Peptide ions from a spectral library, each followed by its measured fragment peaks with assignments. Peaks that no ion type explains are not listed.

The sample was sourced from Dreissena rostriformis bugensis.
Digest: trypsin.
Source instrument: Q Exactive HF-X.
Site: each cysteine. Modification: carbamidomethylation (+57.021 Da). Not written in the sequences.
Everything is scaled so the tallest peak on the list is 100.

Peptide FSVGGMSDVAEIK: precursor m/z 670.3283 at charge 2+
- 102.0551 / 14 = imm E
- 104.0527 / 17 = imm M
- 120.0808 / 100 = imm F
- 129.1021 / 47 = y1-H2O
- 130.0859 / 15 = y1-NH3
- 147.1125 / 32 = y1
- 207.1128 / 49 = a2
- 217.0986 / 13 = b2-H2O
- 235.1077 / 47 = b2
- 260.1964 / 18 = y2
- 316.1652 / 17 = b3-H2O
- 371.2289 / 14 = y3-H2O
- 460.2736 / 14 = y4
- 559.3433 / 13 = y5
- 761.4058 / 25 = y7
- 892.4372 / 17 = y8
- 949.4648 / 25 = y9
- 1006.4875 / 63 = y10
- 1105.5491 / 21 = y11
Conf.: 0.99